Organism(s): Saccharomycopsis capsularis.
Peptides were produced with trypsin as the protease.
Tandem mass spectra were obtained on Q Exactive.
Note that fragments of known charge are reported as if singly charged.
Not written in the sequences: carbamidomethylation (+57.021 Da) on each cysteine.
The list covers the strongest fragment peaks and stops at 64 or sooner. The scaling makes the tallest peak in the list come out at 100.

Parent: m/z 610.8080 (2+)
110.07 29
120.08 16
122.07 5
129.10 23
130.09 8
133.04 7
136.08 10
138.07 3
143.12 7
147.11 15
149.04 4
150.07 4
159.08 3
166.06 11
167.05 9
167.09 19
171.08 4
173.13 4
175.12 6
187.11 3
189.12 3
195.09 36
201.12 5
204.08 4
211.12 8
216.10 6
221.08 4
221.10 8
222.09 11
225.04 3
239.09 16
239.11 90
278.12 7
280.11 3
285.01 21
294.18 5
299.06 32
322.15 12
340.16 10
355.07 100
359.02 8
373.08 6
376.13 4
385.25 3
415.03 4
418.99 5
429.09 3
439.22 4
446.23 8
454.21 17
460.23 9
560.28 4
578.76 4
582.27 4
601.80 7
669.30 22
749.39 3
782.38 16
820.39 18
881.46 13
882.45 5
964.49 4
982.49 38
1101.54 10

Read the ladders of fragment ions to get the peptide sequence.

The precursor's neutral mass is 1219.601 Da, given m/z 610.8080 and charge 2+.

y ladder (C-terminus first), start = water + proton (19.018):
y1 147.11: +128.09 = K
y2 294.18: +147.07 = F
y3 454.21: +160.03 = C(+57.02)
y4 582.27: +128.06 = Q
y5 669.30: +87.03 = S
y6 782.38: +113.08 = L/I
y7 881.46: +99.08 = V
y8 982.49: +101.03 = T
From the final y ion to the whole peptide (MH+): 238.12 = a gap, perhaps H + T

b ladder (N-terminus first), start = proton (1.007):
b2 239.11: +238.10 = a gap, perhaps H + T
b3 340.16: +101.05 = T
b4 439.22: +99.06 = V

Sequence with mass gaps: [238.10 Da]TVLSQCFK. Any L could be I.

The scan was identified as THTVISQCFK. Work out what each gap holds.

The gap of 238.10 is TH, calculated 238.107.
The whole peptide comes to 1219.602 Da, against 1219.601 measured.

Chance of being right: 99%
Peak assignments: 147.11 y1, 294.18 y2, 454.21 y3, 582.27 y4, 669.30 y5, 782.38 y6, 881.46 y7, 982.49 y8, 560.28 y9++, 239.11 b2, 340.16 b3, 439.22 b4, 129.10 y1-H2O, 130.09 y1-NH3, 964.49 y8-H2O, 1101.54 y9-H2O, 221.10 b2-H2O, 322.15 b3-H2O, 749.39 b7-H2O, 211.12 a2, 601.80 prec-H2O++, 173.13 internal-TV-CO, 201.12 internal-TV, 216.10 internal-SQ, 376.13 internal-SQC, 110.07 imm H, 120.08 imm F, 133.04 imm C(cam)